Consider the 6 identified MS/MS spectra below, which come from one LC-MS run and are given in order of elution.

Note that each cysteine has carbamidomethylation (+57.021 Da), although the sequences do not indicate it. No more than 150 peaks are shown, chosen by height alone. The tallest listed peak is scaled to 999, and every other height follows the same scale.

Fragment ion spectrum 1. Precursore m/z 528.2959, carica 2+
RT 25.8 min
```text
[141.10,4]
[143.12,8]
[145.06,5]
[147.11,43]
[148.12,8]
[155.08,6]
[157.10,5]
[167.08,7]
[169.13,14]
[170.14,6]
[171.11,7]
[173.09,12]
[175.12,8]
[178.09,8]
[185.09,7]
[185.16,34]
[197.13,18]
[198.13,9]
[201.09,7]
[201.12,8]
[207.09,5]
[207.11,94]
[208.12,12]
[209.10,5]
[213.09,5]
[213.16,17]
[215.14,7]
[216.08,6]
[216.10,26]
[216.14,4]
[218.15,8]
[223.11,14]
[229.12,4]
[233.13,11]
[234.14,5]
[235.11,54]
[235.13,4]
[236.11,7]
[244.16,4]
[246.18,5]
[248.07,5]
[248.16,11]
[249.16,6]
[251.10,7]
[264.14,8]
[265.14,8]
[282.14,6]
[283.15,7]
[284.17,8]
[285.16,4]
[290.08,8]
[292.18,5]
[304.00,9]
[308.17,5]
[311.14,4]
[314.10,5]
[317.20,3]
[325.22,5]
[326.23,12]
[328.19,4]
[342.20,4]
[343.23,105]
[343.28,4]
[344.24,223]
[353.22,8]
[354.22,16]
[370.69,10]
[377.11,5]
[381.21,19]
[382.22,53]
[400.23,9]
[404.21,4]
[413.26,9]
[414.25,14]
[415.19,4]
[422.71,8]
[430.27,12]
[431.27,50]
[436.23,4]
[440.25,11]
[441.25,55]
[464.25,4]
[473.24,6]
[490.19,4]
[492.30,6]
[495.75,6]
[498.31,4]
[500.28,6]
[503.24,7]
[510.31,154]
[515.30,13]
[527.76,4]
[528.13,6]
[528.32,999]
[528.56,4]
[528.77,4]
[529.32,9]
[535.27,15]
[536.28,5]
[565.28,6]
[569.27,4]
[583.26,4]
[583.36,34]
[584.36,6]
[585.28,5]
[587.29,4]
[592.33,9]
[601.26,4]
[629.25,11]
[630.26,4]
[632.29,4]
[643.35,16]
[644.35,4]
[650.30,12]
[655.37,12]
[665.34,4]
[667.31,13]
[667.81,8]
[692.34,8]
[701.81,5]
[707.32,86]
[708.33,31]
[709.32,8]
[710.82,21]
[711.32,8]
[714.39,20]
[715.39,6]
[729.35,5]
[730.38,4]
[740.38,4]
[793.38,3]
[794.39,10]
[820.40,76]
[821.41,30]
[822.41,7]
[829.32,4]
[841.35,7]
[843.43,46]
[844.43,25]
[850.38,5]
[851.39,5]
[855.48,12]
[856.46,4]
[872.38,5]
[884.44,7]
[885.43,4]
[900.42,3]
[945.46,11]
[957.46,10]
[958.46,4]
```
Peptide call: LVEAQTPAAR (very likely, 90%)
Order not shown by the fragments: L1-V2
Fragment matches:
175.12 → y1
185.16 → a2
213.16 → b2
317.20 → y3
342.20 → b3
414.25 → y4
515.30 → y5
643.35 → y6
644.35 → y6+i
714.39 → y7
715.39 → y7+i
843.43 → y8

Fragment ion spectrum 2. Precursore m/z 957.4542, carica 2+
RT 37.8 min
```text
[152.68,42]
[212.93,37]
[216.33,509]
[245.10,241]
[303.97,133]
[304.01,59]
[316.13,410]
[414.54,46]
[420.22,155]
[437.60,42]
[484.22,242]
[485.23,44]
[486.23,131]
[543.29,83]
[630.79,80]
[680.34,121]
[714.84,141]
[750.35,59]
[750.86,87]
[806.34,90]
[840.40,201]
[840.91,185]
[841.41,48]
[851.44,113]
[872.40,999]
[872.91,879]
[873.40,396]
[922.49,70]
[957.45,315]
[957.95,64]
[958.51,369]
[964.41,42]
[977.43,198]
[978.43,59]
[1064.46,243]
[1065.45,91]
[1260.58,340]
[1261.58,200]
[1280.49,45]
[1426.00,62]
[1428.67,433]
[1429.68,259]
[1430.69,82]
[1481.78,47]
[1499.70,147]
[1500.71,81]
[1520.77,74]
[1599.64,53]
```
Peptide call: AVPM[Oxidation]APAPVSPGSSNDSSAR (very likely, 90%)
Order not shown by the fragments: A1-V2, P3-M4, P6-A7, P8-V9, P11-D16, S17-R20
Fragment matches:
245.10 → internal PM[Oxidation]
316.13 → internal PM[Oxidation]A
420.22 → y4
484.22 → internal PM[Oxidation]APA
485.23 → internal PM[Oxidation]APA+i
486.23 → b5
630.79 → y13²⁺
714.84 → y15²⁺
750.35 → y16²⁺
750.86 → y16²⁺+i
840.40 → y18-CH4SO²⁺
840.91 → y18-CH4SO²⁺+i
841.41 → y18-CH4SO²⁺+2i
872.40 → y18²⁺
872.91 → y18²⁺+i
873.40 → y18²⁺+2i
957.45 → precursor²⁺
957.95 → precursor²⁺+i
977.43 → y10
978.43 → y10+i
1064.46 → y11
1065.45 → y11+i
1260.58 → y13
1261.58 → y13+i
1428.67 → y15
1429.68 → y15+i
1430.69 → b16-CH4SO
1499.70 → y16
1500.71 → y16+i

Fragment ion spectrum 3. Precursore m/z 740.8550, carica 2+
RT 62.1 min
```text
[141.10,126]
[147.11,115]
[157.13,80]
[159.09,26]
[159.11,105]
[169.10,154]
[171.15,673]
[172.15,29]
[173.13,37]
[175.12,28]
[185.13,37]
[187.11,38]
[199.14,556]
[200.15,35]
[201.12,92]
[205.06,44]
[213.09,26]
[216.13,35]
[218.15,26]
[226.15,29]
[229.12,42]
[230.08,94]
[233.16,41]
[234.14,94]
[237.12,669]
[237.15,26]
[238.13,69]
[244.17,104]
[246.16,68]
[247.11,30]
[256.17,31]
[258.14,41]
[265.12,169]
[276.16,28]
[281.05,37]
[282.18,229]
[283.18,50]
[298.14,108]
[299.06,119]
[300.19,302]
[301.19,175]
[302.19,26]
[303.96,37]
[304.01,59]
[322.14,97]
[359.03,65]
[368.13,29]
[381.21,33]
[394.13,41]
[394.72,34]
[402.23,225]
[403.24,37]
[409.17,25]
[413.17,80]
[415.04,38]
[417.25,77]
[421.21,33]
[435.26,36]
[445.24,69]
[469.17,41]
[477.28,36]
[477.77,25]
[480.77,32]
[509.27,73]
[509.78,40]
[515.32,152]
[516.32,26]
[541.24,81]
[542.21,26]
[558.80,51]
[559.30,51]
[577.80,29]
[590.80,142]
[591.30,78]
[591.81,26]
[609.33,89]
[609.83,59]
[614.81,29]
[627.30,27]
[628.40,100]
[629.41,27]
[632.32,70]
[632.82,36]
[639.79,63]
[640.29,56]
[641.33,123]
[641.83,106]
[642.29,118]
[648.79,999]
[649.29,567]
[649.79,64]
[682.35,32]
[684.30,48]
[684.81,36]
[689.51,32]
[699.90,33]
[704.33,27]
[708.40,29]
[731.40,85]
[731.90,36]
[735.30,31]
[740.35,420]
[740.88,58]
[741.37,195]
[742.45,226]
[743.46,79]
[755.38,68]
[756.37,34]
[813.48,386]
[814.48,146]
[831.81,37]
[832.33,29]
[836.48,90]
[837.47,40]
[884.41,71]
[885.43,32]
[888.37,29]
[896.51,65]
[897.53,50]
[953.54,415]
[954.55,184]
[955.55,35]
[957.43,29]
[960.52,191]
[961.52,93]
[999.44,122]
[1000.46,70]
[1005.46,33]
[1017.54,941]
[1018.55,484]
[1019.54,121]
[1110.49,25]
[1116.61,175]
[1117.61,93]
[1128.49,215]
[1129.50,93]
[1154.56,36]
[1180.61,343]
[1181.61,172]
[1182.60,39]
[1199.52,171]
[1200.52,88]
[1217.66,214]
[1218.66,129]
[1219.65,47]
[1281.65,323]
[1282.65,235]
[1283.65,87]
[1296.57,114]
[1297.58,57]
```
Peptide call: LAPAEDELTCFSK (near certain, 99%)
Order not shown by the fragments: none
Fragment matches:
147.11 → y1
157.13 → a2
185.13 → b2
216.13 → y2-H2O
234.14 → y2
282.18 → b3
283.18 → b3+i
298.14 → internal PAE
381.21 → y3
413.17 → internal PAED
541.24 → y4
542.21 → internal PAEDE
639.79 → y11-H2O²⁺
640.29 → y11-H2O²⁺+i
642.29 → y5
648.79 → y11²⁺
649.29 → y11²⁺+i
649.79 → y11²⁺+2i
684.30 → y12²⁺
684.81 → y12²⁺+i
755.38 → y6
884.41 → y7
999.44 → y8
1110.49 → y9-H2O
1128.49 → y9
1129.50 → y9+i
1199.52 → y10
1200.52 → y10+i
1296.57 → y11
1297.58 → y11+i
Apparently also in the isolation window: VVTYGM[Oxidation]ANLLTGPK, charge 2, m/z 740.40; its peaks: b2 199.14, y2 244.17, b3 300.19, y3 301.19, y4 402.23, y5 515.32, y6 628.40, y7 742.45, y8 813.48, y9 960.52, y10 1017.54, y11 1180.61, y12 1281.65

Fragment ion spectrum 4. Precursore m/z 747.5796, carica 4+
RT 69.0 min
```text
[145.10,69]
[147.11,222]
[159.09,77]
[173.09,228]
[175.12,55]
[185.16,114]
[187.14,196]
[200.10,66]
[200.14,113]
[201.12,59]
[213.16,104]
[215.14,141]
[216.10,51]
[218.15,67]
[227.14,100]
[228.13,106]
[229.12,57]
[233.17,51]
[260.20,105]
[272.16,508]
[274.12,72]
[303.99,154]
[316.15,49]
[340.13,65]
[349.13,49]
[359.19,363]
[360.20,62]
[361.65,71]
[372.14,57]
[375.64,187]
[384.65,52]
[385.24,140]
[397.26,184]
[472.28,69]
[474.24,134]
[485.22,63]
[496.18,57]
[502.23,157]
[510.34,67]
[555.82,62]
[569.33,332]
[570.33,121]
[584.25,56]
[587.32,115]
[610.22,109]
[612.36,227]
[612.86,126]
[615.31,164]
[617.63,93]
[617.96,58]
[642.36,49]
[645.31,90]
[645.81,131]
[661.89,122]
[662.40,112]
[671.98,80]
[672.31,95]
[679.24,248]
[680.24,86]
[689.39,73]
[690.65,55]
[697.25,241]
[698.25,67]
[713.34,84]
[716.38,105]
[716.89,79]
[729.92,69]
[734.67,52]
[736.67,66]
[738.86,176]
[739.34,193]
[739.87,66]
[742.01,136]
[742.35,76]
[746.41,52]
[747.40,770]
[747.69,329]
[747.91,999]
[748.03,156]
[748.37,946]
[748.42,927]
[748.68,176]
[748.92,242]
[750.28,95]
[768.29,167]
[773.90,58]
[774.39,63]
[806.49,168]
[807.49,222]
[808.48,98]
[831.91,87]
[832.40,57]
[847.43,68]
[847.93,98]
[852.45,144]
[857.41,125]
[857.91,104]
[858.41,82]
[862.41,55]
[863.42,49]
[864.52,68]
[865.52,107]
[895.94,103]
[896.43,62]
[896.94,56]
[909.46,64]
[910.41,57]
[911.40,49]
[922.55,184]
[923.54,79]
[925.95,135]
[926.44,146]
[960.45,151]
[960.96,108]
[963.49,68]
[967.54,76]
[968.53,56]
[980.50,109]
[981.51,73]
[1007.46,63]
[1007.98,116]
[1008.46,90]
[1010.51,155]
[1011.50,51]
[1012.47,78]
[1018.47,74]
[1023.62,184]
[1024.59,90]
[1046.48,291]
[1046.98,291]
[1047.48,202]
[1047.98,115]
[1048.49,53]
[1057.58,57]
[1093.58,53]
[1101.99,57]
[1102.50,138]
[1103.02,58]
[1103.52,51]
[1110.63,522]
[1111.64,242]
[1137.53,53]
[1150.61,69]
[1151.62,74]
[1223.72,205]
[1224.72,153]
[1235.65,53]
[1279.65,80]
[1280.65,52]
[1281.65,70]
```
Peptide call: GHDADGGSAQGDEEDDGPHFEPVVPLPDK (near certain, 99%)
Order not shown by the fragments: G1-D5, G11-D12, E14-D15, G17-E21, P22-V24, P27-D28
Fragment matches:
147.11 → y1
216.10 → internal GSA
340.13 → b8-H2O²⁺
349.13 → b8²⁺
359.19 → y3
360.20 → y3+i
375.64 → b9-H2O²⁺
384.65 → b9²⁺
472.28 → y4
496.18 → b5
569.33 → y5
570.33 → y5+i
610.22 → b7
679.24 → b8-H2O
680.24 → b8-H2O+i
697.25 → b8
698.25 → b8+i
716.38 → y13²⁺
716.89 → y13²⁺+i
750.28 → b9-H2O
768.29 → b9
773.90 → y14²⁺
774.39 → y14²⁺+i
864.52 → y8
895.94 → y16²⁺
960.45 → y17²⁺
960.96 → y17²⁺+i
1046.48 → y19²⁺
1046.98 → y19²⁺+i
1047.48 → y19²⁺+2i
1047.98 → y19²⁺+3i
1101.99 → y20-NH3²⁺
1102.50 → y20-NH3²⁺+i
1137.53 → y21-NH3²⁺

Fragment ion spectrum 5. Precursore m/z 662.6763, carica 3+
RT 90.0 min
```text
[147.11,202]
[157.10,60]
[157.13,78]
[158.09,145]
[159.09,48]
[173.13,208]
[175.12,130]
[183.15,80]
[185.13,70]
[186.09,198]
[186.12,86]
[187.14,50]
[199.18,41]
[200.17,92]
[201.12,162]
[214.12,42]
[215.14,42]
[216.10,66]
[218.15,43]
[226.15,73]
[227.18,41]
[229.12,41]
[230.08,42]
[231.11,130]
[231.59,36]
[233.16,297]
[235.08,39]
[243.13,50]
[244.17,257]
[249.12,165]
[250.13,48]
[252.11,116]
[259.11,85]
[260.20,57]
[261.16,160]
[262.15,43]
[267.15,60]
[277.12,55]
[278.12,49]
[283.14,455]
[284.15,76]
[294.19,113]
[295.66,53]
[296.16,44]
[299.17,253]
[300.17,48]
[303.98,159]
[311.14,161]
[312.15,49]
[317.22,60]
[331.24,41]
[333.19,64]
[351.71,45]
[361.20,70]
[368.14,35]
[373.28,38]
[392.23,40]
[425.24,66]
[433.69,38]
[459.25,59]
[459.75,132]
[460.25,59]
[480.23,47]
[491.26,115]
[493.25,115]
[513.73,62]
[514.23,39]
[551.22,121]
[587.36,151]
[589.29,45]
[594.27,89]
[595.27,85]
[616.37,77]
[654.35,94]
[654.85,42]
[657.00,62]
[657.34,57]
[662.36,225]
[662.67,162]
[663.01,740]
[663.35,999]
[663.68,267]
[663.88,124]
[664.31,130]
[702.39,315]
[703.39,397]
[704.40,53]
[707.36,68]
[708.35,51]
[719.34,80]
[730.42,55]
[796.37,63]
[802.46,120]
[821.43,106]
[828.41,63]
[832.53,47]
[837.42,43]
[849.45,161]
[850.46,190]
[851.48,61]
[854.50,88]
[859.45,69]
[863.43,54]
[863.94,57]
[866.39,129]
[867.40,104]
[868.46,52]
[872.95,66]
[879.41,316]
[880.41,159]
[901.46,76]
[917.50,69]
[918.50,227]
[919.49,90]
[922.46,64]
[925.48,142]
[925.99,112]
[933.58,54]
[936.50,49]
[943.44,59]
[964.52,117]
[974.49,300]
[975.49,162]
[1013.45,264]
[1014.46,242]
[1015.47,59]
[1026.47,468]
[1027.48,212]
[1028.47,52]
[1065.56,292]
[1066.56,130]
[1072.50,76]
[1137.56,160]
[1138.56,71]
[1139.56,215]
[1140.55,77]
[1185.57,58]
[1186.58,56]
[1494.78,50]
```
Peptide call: ALERFLEDYFDGNLKR (near certain, 99%)
Order not shown by the fragments: A1-L2, E3-L6, E7-D8, G12-K15
Fragment matches:
157.13 → a2
158.09 → y1-NH3
175.12 → y1
185.13 → b2
294.19 → y5²⁺
425.24 → y7²⁺
587.36 → y5
657.00 → precursor-NH3³⁺
657.34 → precursor-NH3³⁺+i
662.67 → precursor³⁺
702.39 → y6
730.42 → b6
828.41 → y13-NH3²⁺
849.45 → y7
901.46 → y14²⁺
974.49 → b8
975.49 → b8+i
1137.56 → b9
1138.56 → b9+i
Apparently also in the isolation window: NALFCLDSAWK, charge 2, m/z 662.82; its peaks: y1 147.11, b2 186.09, b3 299.17, y2 333.19, y4 491.26, y7 879.41, y8 1026.47, y9 1139.56

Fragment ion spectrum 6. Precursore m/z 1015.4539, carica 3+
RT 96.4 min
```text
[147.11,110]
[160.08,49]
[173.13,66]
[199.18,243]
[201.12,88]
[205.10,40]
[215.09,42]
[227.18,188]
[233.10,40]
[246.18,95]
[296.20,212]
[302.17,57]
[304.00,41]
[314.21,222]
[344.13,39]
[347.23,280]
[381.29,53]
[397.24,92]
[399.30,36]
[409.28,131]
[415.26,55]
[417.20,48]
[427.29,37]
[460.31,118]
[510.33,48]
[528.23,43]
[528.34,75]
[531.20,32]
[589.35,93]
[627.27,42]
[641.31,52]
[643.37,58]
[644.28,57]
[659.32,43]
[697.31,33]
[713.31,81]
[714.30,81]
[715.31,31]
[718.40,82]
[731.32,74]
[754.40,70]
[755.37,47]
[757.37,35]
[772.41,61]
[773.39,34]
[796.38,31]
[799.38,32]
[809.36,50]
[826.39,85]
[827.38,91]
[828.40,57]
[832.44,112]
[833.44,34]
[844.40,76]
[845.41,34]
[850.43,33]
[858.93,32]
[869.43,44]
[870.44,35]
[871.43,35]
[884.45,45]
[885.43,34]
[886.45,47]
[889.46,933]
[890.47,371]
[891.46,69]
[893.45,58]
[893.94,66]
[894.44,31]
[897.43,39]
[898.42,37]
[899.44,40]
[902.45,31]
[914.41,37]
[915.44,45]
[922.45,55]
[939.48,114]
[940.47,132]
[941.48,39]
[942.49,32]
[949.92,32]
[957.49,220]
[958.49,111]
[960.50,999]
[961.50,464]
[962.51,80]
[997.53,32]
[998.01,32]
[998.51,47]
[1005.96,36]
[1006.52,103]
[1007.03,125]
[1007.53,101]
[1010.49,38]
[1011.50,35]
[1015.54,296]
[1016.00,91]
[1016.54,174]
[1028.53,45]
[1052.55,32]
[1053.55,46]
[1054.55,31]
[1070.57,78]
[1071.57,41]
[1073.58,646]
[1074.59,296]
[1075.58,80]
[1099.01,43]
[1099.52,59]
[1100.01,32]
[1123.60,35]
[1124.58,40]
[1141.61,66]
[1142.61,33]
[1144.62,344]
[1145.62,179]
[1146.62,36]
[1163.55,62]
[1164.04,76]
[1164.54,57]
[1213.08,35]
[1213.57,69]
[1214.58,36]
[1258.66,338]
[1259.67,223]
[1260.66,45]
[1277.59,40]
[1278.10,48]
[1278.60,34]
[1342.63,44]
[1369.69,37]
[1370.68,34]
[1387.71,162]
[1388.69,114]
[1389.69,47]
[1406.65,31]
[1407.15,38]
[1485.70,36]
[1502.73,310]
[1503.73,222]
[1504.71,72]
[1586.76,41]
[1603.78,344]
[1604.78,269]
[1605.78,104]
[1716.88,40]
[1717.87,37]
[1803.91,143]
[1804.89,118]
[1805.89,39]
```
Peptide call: MTEEEVESVLAGHEDSSGCINYEAFLK (very likely, 90%)
Order not shown by the fragments: M1-T2, S8-V9, L10-C19, N21-L26
Fragment matches:
147.11 → y1
205.10 → a2
215.09 → b2-H2O
233.10 → b2
344.13 → b3-H2O
884.45 → y7
997.53 → y8
1005.96 → y18²⁺
1099.01 → y20²⁺
1099.52 → y20²⁺+i
1163.55 → y21²⁺
1213.08 → y22²⁺
1213.57 → y22²⁺+i
1277.59 → y23²⁺
1278.10 → y23²⁺+i
1278.60 → y23²⁺+2i
1406.65 → y25²⁺
1407.15 → y25²⁺+i
Apparently also in the isolation window: LISLTDENALAGNEELTVK, charge 2, m/z 1015.54; its peaks: b2 227.18, y2 246.18, b3 314.21, y3 347.23, b4 427.29, y4 460.31, b5 528.34, y5 589.35, b6 643.37, y6 718.40, b7 772.41, y7 832.44, b8 886.45, y8 889.46, b9 957.49, y9 960.50, b10 1070.57, y10 1073.58, b11 1141.61, y11 1144.62, y12 1258.66, y13 1387.71, y14 1502.73, y15 1603.78

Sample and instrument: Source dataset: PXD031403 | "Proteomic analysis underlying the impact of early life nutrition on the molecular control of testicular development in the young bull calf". Organism: Bos taurus. For digestion, trypsin was used. The measurements used Q Exactive as the mass spectrometer and HCD for fragmentation.